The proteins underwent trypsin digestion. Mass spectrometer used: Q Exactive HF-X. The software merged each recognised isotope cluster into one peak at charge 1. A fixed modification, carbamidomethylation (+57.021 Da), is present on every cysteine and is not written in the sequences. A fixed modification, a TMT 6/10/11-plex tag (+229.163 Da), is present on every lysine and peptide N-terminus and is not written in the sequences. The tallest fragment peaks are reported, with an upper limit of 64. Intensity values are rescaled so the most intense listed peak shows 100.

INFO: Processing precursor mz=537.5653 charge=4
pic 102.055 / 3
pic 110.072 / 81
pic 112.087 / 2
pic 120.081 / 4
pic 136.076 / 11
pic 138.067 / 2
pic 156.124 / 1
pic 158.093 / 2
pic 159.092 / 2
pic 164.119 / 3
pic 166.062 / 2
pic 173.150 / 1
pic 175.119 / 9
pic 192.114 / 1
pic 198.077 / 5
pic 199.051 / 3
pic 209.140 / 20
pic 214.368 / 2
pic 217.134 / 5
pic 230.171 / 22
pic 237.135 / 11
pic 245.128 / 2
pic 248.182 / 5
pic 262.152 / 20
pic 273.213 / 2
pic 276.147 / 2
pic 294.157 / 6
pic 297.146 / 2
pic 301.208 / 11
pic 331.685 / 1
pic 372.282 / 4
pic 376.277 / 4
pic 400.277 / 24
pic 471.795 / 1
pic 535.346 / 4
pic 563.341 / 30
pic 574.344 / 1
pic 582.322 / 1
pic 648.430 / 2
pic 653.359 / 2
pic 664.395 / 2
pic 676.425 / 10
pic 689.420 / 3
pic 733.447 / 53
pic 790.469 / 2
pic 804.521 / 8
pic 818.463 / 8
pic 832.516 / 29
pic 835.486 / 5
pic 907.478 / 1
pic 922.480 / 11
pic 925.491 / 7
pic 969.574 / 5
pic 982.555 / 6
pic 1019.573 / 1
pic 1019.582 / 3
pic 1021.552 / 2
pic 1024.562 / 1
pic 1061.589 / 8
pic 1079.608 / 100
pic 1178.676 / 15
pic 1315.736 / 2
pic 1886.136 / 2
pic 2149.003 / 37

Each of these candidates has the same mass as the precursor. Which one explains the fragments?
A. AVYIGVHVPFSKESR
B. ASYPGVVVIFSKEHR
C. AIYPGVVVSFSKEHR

The answer is A, AVYIGVHVPFSKESR. Matching the b and y ions to the spectrum gives 14 for A, 2 for B and 2 for C.

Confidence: firm
Annotated peaks: 175.119 [y(1)+] | 262.152 [y(2)+] | 835.486 [y(5)+] | 982.555 [y(6)+] | 1079.608 [y(7)+] | 1178.676 [y(8)+] | 1315.736 [y(9)+] | 301.208 [b(1)+] | 400.277 [b(2)+] | 563.341 [b(3)+] | 676.425 [b(4)+] | 733.447 [b(5)+] | 832.516 [b(6)+] | 969.574 [b(7)+] | 158.093 [y(1)-NH3+] | 245.128 [y(2)-NH3+] | 818.463 [y(5)-NH3+] | 1061.589 [y(7)-H2O+] | 574.344 [b(9)-H2O++] | 273.213 [a(1)+] | 372.282 [a(2)+] | 535.346 [a(3)+] | 648.430 [a(4)+] | 804.521 [a(6)+] | 209.140 [int. VH-CO] | 237.135 [int. VH] | 294.157 [int. GVH] | 689.420 [int. PFSK] | 102.055 [E immonium] | 110.072 [H immonium] | 112.087 [R-NH3 immonium] | 120.081 [F immonium] | 136.076 [Y immonium] | 230.171 [tag ion]